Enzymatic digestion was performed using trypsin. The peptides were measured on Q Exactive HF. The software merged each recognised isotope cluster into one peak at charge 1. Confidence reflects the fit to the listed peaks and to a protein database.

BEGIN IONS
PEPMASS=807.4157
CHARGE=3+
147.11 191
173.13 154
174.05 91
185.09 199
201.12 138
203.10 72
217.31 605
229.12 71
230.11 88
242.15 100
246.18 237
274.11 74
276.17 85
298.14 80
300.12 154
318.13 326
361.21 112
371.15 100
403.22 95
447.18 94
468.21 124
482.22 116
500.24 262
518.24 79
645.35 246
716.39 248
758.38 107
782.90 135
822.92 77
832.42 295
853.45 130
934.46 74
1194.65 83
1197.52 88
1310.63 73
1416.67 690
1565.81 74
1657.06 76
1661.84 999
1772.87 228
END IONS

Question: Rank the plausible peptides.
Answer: {"TTDLSIQPPSADLEVHAGQVDVK": "very high, 99%"}

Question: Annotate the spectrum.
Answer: 147.11 = y1, 173.13 = int. LS-CO, 185.09 = b2-H2O, 201.12 = int. LS, 203.10 = b2, 229.12 = int. DL, 242.15 = int. IQ, 246.18 = y2, 300.12 = b3-H2O, 318.13 = b3, 361.21 = y3, 371.15 = int. PSAD, 468.21 = int. PPSAD, 500.24 = b5-H2O, 518.24 = b5, 645.35 = y6, 716.39 = y7, 782.90 = y15²⁺, 822.92 = y16-NH3²⁺, 853.45 = y8, 1194.65 = y11, 1661.84 = y16, 1772.87 = y17-NH3

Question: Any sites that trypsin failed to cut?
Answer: There are none.